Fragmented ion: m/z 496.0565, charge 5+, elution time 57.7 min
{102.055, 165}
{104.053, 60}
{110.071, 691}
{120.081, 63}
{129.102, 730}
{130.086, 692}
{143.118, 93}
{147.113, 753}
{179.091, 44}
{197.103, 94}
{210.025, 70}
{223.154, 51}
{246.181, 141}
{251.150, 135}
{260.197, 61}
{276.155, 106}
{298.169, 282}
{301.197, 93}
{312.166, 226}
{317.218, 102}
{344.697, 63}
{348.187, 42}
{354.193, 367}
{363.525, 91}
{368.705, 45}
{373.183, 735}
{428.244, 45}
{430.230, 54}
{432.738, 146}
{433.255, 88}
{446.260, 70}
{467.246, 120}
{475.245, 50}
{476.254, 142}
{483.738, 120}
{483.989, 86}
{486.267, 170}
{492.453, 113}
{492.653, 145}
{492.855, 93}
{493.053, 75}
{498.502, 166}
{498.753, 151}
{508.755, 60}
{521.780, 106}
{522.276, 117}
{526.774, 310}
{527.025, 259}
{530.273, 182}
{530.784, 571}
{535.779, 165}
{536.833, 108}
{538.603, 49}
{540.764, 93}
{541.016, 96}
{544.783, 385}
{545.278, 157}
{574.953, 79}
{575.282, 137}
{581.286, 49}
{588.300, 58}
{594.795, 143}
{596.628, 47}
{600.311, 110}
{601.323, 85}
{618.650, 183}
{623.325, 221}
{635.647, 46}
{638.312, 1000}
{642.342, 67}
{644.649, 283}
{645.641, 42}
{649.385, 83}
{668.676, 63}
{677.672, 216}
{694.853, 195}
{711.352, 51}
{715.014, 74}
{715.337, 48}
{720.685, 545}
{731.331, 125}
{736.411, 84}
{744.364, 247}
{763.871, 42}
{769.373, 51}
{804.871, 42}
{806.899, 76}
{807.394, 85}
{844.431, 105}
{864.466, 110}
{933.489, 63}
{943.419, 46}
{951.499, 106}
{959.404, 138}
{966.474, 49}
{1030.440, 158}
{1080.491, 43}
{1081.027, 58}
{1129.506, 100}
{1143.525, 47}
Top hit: TRDLHIQSHISENRDEVEAVK
How sure: almost certain, 99%
Mods: none; Theoretical neutral mass: 2475.2466 Da; Bonds covered: 16 of 20; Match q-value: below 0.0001; From protein: Guanine deaminase (GDA, Q9Y2T3)
Peak annotations: 147.113: y1, 246.181: y2, 317.218: y3, 446.260: y4, 530.273: y9++, 594.795: y10++, 638.312: y11++, 694.853: y12++, 806.899: y14++, 618.650: y16+++, 373.183: b3, 486.267: b4, 623.325: b5, 312.166: b5++, 736.411: b6, 368.705: b6++, 864.466: b7, 432.738: b7++, 951.499: b8, 476.254: b8++, 544.783: b9++, 363.525: b9+++, 601.323: b10++, 430.230: b11+++, 844.431: b14++, 966.474: b16++, 644.649: b16+++, 677.672: b17+++, 720.685: b18+++, 744.364: b19+++, 129.102: y1-H2O, 130.086: y1-NH3, 933.489: b8-H2O, 467.246: b8-H2O++, 535.779: b9-H2O++, 492.453: p-H2O^5, 492.653: p-NH3^5, 223.154: internal-LH-CO, 251.150: internal-LH, 522.276: internal-RDLH, 102.055: immonium E, 110.071: immonium H, 492.855: p-NH3^5 M+1, 493.053: p-NH3^5 M+2, 807.394: y14++ M+1

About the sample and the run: In terms of species, the sample is from Homo sapiens. Sample conditions: material: brain; extract: sarkosyl-insoluble fraction; clinical group: Parkinson's disease; method: label-free LC-MS/MS, Q Exactive Plus. The proteins underwent trypsin digestion. Tandem mass spectra were obtained by HCD.